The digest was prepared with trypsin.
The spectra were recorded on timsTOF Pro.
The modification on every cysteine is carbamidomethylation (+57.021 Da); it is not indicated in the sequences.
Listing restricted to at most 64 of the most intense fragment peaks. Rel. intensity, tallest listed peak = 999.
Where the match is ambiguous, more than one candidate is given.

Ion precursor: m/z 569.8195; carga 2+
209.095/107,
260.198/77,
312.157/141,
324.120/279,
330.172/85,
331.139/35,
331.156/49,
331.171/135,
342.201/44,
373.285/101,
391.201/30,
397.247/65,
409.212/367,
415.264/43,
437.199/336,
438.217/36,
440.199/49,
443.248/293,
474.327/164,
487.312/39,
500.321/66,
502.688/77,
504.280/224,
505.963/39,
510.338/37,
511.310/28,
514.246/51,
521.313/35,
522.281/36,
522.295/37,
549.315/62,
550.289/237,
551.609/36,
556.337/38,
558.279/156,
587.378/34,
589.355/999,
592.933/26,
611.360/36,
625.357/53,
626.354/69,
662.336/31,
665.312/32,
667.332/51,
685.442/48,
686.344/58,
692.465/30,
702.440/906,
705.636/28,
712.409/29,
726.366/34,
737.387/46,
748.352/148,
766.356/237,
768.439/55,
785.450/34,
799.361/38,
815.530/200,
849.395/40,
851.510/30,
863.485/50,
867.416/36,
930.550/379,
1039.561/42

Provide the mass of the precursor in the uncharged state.
With 1.00728 as the proton mass, (m/z − 1.00728) × 2 = 1137.624 Da.

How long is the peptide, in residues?
10 residues long.

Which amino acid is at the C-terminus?
Lysine (K).

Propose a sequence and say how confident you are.
(pyro)-QPDLIDTILK
Reliability: firm
Alternatives: nothing close

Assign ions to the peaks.
209.095: b2, 260.198: y2, 324.120: b3, 342.201: internal DLI, 373.285: y3, 437.199: b4, 443.248: internal LIDT, 474.327: y4, 522.295: a5, 550.289: b5, 589.355: y5, 665.312: b6, 702.440: y6, 748.352: b7-18, 766.356: b7, 815.530: y7, 930.550: y8

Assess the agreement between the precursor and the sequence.
Theoretical m/z 569.8213; mass error -3.2 ppm.

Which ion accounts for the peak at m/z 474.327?
The peak at m/z 474.327 belongs to y4, i.e. the last 4 residues (TILK), charge 1+.